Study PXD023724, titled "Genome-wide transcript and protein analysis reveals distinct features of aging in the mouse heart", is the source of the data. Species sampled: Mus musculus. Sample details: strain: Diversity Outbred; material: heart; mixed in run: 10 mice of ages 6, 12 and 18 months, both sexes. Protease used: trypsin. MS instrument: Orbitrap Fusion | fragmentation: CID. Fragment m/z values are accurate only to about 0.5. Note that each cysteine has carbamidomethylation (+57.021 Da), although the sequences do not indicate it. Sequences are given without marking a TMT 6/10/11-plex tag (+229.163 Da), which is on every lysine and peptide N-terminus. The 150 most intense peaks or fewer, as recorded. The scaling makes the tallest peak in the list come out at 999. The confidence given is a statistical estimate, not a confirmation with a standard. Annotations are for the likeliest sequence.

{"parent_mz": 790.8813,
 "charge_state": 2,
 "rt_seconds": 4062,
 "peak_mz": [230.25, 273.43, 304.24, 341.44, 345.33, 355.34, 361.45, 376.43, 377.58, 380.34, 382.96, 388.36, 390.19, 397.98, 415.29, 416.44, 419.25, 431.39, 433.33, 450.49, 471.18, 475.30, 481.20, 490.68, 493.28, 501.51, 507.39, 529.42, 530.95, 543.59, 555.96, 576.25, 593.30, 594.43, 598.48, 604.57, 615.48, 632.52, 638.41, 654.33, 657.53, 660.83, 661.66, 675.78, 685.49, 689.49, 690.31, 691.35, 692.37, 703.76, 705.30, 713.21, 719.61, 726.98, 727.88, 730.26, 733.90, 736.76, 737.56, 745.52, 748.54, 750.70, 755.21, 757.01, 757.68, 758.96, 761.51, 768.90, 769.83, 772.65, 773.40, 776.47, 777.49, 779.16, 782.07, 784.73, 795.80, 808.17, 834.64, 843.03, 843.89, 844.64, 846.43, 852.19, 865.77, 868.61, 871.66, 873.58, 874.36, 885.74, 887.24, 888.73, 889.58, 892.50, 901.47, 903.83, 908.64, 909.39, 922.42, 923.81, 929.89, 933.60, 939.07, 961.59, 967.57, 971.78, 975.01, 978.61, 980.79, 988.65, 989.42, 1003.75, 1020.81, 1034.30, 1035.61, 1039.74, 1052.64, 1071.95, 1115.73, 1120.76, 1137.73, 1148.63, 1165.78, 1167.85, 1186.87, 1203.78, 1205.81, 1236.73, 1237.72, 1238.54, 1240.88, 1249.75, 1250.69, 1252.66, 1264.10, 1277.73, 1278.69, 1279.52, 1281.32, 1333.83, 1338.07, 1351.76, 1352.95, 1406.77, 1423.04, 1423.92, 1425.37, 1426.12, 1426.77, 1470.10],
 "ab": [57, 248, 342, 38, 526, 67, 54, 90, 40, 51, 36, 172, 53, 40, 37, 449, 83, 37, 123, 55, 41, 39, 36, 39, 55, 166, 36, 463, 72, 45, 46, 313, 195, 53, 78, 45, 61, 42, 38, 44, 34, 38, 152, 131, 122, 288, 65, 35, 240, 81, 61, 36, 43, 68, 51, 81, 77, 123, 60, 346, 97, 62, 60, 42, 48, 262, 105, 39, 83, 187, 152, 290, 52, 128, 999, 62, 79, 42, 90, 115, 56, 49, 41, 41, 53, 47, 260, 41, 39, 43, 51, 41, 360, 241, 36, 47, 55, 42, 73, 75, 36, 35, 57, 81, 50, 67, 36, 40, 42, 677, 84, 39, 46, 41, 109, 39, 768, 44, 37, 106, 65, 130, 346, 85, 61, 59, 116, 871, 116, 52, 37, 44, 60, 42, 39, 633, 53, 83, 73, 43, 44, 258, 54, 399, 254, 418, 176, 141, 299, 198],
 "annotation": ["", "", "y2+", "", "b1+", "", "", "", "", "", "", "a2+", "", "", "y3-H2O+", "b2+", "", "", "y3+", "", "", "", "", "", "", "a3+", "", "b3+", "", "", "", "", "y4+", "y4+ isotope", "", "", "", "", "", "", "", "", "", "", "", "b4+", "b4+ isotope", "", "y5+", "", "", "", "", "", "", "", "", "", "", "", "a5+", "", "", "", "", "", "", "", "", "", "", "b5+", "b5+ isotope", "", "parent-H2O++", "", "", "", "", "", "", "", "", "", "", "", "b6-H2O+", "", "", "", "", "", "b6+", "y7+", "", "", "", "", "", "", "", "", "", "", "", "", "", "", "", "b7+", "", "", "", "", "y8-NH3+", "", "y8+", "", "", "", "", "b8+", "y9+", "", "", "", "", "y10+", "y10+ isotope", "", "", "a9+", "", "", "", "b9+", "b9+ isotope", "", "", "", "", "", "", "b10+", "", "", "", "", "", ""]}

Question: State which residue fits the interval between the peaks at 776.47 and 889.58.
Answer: For a gap of 113.11, the match is leucine or isoleucine (L/I), with residue mass 113.08.

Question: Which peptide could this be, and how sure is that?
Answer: {"DALCSIVCEER": 0.99}

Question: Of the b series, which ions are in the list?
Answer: b1, b2, b3, b4, b5, b6, b7, b8, b9 and b10.